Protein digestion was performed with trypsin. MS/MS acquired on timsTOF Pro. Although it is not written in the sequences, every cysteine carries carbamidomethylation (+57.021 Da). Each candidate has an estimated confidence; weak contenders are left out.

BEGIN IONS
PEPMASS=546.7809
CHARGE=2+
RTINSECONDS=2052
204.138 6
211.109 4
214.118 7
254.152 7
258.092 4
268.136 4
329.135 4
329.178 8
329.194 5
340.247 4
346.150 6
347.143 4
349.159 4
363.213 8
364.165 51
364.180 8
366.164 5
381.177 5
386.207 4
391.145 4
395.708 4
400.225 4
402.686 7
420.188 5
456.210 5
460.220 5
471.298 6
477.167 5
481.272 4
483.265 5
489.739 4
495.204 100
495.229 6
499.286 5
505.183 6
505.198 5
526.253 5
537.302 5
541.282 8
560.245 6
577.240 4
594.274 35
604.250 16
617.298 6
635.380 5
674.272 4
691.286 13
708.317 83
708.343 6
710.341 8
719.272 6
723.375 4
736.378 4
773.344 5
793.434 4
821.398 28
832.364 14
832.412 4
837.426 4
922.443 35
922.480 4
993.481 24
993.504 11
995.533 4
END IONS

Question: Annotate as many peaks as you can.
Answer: 204.138 is y2 | 214.118 is int. NV | 254.152 is b3-H2O | 346.150 is y6-NH3²⁺ | 347.143 is y3-NH3 | 364.165 is y3 | 391.145 is int. VMC | 402.686 is y7-NH3²⁺ | 481.272 is b5-H2O | 495.204 is y4 | 499.286 is b5 | 577.240 is y5-NH3 | 594.274 is y5 | 691.286 is y6-NH3 | 708.317 is y6 | 821.398 is y7 | 922.443 is y8 | 993.481 is y9

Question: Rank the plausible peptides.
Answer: VATINVMCGK
P(correct): 99%

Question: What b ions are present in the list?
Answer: b5.

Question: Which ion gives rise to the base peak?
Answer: m/z 495.204 is identified as y4, representing the last 4 residues (MCGK), charge 1+.

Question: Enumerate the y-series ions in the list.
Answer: y2, y3, y4, y5, y6, y7, y8 and y9.